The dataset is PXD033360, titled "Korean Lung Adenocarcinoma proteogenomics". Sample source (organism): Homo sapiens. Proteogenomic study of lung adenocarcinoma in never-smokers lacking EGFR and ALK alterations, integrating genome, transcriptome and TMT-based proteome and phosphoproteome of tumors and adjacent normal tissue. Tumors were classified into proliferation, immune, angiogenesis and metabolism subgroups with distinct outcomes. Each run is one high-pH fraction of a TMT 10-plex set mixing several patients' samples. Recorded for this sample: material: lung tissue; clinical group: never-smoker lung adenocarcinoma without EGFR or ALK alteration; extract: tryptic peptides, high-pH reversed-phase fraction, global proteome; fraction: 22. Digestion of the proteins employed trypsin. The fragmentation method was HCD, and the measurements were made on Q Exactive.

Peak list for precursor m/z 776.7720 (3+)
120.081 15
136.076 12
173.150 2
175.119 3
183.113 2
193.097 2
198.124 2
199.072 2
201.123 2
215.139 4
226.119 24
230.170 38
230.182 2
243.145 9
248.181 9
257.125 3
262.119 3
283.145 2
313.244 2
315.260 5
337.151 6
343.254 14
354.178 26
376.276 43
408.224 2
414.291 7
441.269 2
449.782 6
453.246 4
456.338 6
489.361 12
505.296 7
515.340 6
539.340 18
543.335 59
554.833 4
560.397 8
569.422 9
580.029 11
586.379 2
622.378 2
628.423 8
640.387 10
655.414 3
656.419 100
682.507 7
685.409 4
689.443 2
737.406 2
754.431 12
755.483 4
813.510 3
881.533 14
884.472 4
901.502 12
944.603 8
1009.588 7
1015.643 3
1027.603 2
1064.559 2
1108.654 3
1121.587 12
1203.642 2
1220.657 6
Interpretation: (+229.16)-LAEIPQQVVGYFNTYK(+229.16) (99%)
Modifications: a TMT 6/10/11-plex tag on the N-terminus and a TMT 6/10/11-plex tag on K16 | Formula: C104[13C]8H172N22[15N]2O29 | Calculated monoisotopic mass: 2327.2931 Da | Share of listed intensity explained: 76% | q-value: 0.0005 | Species: Homo sapiens | Stretches of unproven order: P5-Q6
Explained peaks: y_1 at 376.28, y_2 at 539.34, y_3 at 640.39, y_4 at 754.43, y_5 at 901.50, y_6 at 1064.56, y_7 at 1121.59, y_8 at 1220.66, b_1 at 343.25, b_2 at 414.29, b_3 at 543.34, b_4 at 656.42, b_6 at 881.53, b_7 at 1009.59, b_8 at 1108.65, y_3-H2O at 622.38, y_4-NH3 at 737.41, y_5-NH3 at 884.47, a_1 at 315.26, a_3 at 515.34, a_4 at 628.42, internal PQ-CO at 198.12, internal PQ at 226.12, internal QQ at 257.13, internal FN at 262.12, internal PQQ at 354.18, internal PQQV at 453.25, immonium F at 120.08, immonium Y at 136.08, tag ion at 230.17